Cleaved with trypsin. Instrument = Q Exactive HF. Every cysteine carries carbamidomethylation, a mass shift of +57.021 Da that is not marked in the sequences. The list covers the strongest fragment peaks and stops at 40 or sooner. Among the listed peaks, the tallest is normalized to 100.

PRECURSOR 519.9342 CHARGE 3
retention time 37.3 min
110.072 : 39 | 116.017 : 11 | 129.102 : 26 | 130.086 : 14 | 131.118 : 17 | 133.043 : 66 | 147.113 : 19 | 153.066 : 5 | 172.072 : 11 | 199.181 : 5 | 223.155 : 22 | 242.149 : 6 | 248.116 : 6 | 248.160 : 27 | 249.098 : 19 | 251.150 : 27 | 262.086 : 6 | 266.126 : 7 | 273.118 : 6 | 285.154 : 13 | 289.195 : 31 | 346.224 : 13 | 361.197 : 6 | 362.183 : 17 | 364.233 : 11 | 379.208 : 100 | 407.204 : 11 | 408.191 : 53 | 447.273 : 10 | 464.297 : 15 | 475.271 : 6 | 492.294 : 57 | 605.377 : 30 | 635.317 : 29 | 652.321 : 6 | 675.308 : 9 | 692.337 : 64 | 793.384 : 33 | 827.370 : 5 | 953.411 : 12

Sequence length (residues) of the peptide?
13 residues long.

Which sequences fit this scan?
IQHILCTGNLCTK
ID confidence: 99%

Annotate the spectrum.
110.072 [imm H], 129.102 [y1-H2O], 130.086 [y1-NH3], 133.043 [imm C(cam)], 147.113 [y1], 172.072 [int GN], 223.155 [int HI-CO], 242.149 [b2], 248.160 [y2], 251.150 [int HI], 262.086 [int CT], 266.126 [int QH], 273.118 [int TGN], 285.154 [int GNL], 361.197 [b3-H2O], 362.183 [b3-NH3], 364.233 [int HIL], 379.208 [b3], 408.191 [y3], 464.297 [a4], 475.271 [b4-NH3], 492.294 [b4], 605.377 [b5], 635.317 [y5], 675.308 [y6-NH3], 692.337 [y6], 793.384 [y7], 953.411 [y8]

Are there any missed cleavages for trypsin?
Zero missed sites.

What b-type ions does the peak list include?
b2, b3, b4 and b5.

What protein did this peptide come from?
Vacuolar protein sorting-associated protein 29 (VPS29, Q9UBQ0), residues 31 to 43.